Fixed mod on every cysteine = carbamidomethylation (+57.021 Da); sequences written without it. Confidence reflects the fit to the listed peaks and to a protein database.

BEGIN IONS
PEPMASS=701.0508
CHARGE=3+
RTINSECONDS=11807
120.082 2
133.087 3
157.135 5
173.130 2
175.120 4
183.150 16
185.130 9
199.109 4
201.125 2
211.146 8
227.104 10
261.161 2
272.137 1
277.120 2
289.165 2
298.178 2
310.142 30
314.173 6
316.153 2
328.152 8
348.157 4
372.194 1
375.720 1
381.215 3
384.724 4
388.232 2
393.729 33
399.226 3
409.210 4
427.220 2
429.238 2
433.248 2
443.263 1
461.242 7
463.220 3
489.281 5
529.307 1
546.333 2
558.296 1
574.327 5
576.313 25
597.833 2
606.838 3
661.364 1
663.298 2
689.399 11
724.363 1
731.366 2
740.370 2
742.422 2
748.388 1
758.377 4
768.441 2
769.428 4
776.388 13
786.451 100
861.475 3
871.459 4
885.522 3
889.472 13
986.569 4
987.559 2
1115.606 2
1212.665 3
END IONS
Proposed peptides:
1. IAQ(deam)FLSDIPETVPLSTVNR: 0.99
Modified residues: deamidation on Q3
Elemental formula: C94H153N23O31
Monoisotopic mass: 2100.1103 Da
Precursor mass error: +9.6 ppm
Share of listed intensity explained: 94%
Cleavages seen: 17 of 18
Protein match: 3-ketoacyl-CoA thiolase, peroxisomal (ACAA1, P09110)
Assigned peaks:
mz,ion
120.082,imm F
157.135,a2
173.130,int(LS-CO)
175.120,y1
183.150,int(IP-CO)
185.130,b2
199.109,int(PE-CO)
201.125,int(LS)
211.146,int(IP)
227.104,int(PE)
261.161,int(FL)
272.137,y2-NH3
277.120,int(Q(deam)F)
289.165,y2
298.178,int(TVP)
310.142,int(PET-H2O)
314.173,b3
316.153,int(LSD)
328.152,int(PET)
348.157,int(AQ(deam)F)
384.724,y7-H2O++
388.232,y3
393.729,y7++
399.226,int(PLST)
427.220,int(PETV)
429.238,int(LSDI)
433.248,a4
443.263,y8++
461.242,b4
463.220,int(FLSD)
489.281,y4
546.333,a5
574.327,b5
576.313,y5
597.833,y11-H2O++
606.838,y11++
661.364,b6
689.399,y6
748.388,a7
758.377,b7-H2O
768.441,y7-H2O
769.428,y7-NH3
776.388,b7
786.451,y7
861.475,a8
871.459,b8-H2O
885.522,y8
889.472,b8
986.569,y9
1115.606,y10
1212.665,y11

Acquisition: The origin of the sample is Homo sapiens. Experimental condition: method: Q Exactive, LC-MS/MS. The enzyme used for digestion was trypsin. Fragmentation by HCD.